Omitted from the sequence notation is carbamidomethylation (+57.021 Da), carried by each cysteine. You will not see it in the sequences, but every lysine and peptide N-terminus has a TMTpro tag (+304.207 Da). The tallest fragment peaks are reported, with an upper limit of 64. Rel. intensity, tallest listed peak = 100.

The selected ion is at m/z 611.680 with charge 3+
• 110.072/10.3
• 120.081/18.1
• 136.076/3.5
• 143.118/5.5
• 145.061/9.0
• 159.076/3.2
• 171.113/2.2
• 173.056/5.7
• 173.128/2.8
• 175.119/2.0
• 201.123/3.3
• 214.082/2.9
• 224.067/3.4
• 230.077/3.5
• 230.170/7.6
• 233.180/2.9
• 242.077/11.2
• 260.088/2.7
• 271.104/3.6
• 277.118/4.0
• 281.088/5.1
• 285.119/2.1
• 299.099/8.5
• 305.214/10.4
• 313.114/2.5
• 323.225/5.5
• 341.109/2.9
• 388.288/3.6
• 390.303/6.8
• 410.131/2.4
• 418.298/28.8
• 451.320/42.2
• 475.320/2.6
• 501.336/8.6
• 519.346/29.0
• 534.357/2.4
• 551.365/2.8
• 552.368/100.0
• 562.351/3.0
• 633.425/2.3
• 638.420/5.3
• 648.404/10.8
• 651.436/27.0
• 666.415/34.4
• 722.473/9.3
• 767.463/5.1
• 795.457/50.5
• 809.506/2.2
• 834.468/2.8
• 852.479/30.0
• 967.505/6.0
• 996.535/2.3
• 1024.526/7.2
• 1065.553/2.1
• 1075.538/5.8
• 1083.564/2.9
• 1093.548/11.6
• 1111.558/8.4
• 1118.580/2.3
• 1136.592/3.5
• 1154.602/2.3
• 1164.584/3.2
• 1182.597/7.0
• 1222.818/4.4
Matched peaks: y1 at 451.32, y2 at 552.37, y3 at 651.44, y4 at 722.47, y5 at 809.51, b1 at 418.30, b2 at 519.35, b3 at 666.42, b4 at 795.46, b5 at 852.48, b6 at 967.51, b7 at 1024.53, b8 at 1111.56, b9 at 1182.60, y2-18 at 534.36, y3-18 at 633.43, b2-18 at 501.34, b3-18 at 648.40, b5-18 at 834.47, b8-18 at 1093.55, b9-18 at 1164.58, a1 at 390.30, a3 at 638.42, a4 at 767.46, a7 at 996.54, a8 at 1083.56, a9 at 1154.60, internal AV-28 at 143.12, internal GS at 145.06, internal SA at 159.08, internal AV at 171.11, internal GN[+0.9840] at 173.06, internal VT-28 at 173.13, internal VT at 201.12, internal GN[+0.9840]G at 230.08, internal N[+0.9840]GS-18 at 242.08, internal N[+0.9840]GS at 260.09, internal FE at 277.12, immonium F at 120.08, cleaved tag at 305.21
Candidates, best first:
1. ITFEGN[+0.9840]GSAVTK, 99%
Modifications: deamidation on N6; Calculated monoisotopic mass: 1832.0177 Da; Matched intensity: 85%; Backbone bonds with an ion: 11 of 11

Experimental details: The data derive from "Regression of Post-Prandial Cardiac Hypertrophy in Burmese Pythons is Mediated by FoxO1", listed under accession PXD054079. Origin (species): Python bivittatus. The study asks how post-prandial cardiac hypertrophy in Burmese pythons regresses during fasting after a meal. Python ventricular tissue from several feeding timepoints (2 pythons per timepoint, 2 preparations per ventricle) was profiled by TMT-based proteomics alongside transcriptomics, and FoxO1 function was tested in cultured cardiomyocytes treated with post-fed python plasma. Experimental condition: material: heart ventricle tissue; mixed: pooled feeding timepoints (TMT multiplex). Proteolysis: trypsin. Instrument = Q Exactive HF-X. Fragments with a clear isotope pattern were recalculated as singly charged ions.